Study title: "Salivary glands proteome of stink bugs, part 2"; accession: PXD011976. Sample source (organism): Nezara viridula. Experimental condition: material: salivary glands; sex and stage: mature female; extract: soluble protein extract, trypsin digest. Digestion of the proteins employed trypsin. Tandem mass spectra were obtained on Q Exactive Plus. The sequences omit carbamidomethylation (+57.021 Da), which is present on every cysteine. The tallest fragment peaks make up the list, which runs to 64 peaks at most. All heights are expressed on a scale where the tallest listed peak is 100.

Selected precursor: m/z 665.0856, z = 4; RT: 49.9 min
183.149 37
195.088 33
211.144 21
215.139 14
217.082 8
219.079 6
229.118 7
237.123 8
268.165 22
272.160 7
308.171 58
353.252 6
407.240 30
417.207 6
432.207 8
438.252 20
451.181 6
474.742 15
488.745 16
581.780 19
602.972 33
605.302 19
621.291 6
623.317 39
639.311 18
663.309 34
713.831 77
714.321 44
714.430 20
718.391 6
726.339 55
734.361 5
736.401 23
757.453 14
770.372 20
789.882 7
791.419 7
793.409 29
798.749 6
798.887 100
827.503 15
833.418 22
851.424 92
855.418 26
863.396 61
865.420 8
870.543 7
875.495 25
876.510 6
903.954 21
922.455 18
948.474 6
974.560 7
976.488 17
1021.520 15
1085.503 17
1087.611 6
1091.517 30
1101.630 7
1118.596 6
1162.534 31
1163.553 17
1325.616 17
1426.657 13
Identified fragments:
y5: 639.311
y6: 726.339
y7: 863.396
y7++: 432.207
y8: 976.488
y8++: 488.745
y9: 1091.517
y10: 1162.534
y10++: 581.780
y11: 1325.616
y11++: 663.309
y12: 1426.657
y12++: 713.831
y13++: 770.372
y14++: 798.887
y15++: 855.418
y16++: 903.954
y16+++: 602.972
b2: 195.088
b3: 308.171
b4: 407.240
b6: 623.317
b7: 736.401
b8: 851.424
b9: 948.474
b9++: 474.742
b11: 1118.596
y5-H2O: 621.291
y14-H2O++: 789.882
b6-H2O: 605.302
b7-H2O: 718.391
b8-H2O: 833.418
b8-H2O++: 417.207
internal PL-CO: 183.149
internal PL: 211.144
internal IT: 215.139
internal SE: 217.082
internal LD: 229.118
internal PLG: 268.165
internal GIT: 272.160
internal TYAD: 451.181
Proposed sequence: GHLVSELDPLGITYADLHSSFTER
Conf.: 0.99
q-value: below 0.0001; Species: Nezara viridula; Order not shown by the fragments: G1-H2, S5-E6, S20-R24